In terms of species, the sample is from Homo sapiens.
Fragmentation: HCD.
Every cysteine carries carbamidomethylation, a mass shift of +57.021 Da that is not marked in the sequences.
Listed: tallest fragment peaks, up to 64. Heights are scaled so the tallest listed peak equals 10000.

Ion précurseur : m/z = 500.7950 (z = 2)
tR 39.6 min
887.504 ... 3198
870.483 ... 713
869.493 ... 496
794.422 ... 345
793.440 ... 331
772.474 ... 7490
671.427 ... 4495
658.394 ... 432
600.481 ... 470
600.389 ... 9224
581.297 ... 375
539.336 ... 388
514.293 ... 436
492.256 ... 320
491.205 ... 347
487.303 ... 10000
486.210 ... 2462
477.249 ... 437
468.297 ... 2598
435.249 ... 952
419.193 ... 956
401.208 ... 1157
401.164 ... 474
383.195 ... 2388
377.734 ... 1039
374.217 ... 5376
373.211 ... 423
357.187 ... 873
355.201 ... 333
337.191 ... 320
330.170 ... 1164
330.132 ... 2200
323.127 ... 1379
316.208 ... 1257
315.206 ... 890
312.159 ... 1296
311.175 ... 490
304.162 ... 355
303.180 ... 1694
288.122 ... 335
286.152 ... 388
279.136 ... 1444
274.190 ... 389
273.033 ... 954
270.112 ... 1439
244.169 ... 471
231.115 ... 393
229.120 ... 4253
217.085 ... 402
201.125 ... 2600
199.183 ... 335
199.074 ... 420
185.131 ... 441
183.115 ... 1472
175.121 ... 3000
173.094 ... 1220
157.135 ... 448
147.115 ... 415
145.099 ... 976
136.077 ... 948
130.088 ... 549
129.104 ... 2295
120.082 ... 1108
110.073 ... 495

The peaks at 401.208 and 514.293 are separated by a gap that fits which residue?
Difference 113.085, in line with leucine or isoleucine (L/I) (residue mass 113.084).

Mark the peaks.
y1 +R 175.121
y2 +Q 303.180
y3 +A 374.217
y4 +L 487.303
y5 +I 600.389
y6 +A 671.427
y7 +T 772.474
y8 +D 887.504
b2 +LD 229.120
b3 +T 330.170
b4 +A 401.208
b5 +I 514.293
y2-NH3 286.152
y7-H2O 2+ 377.734
y8-H2O 869.493
y8-NH3 870.483
y8-H2O 2+ 435.249
b3-H2O 312.159
b4-H2O 383.195
a2 201.125
a4 373.211
TA-CO internal 145.099
AI-CO internal 157.135
TA internal 173.094
AI internal 185.131
DT-H2O internal 199.074
DT internal 217.085
DTA-H2O internal 270.112
DTA internal 288.122

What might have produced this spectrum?
LDTAILAQR
Confidence: 99%

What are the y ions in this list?
y1, y2, y3, y4, y5, y6, y7 and y8.

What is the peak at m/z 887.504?
Peak at m/z 887.504, assigned y8: the last 8 residues (DTAILAQR), charge 1+.

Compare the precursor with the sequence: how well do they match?
Calculated m/z 500.7929 implies an error of +4.1 ppm.